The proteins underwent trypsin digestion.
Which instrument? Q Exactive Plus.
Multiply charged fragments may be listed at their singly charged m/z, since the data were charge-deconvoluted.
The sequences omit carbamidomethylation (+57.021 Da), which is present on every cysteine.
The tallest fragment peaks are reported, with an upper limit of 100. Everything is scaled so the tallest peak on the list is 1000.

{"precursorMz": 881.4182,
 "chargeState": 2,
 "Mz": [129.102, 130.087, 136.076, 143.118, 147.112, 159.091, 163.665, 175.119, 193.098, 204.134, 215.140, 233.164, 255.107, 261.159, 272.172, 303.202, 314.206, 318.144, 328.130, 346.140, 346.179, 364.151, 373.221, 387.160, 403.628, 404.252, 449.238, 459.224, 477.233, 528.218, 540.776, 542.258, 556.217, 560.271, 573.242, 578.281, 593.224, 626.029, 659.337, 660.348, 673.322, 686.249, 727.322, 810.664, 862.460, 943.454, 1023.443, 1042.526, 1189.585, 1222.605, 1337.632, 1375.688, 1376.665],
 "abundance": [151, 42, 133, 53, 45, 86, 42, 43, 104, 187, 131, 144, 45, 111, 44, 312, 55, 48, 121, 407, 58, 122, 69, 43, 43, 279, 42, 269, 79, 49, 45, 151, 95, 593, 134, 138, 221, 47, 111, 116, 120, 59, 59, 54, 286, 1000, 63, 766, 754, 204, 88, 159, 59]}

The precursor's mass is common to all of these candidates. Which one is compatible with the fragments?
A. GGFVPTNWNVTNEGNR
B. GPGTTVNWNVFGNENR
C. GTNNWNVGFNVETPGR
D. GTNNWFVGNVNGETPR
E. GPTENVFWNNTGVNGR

Answer: D, GTNNWFVGNVNGETPR. Matched fragment ions of the b and y series: 3 for A, 1 for B, 5 for C, 10 for D and 2 for E.

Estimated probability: 99%
Fragment annotation: y9 (943.454) | y10 (1042.526) | y11 (1189.585) | y12 (1375.688) | y5-NH3 (542.258) | b5 (573.242) | y6 (673.322) | b5-NH3 (556.217) | imm(W) (159.091) | y3 (373.221) | b3-H2O (255.107) | y2 (272.172) | y1 (175.119) | b4 (387.160)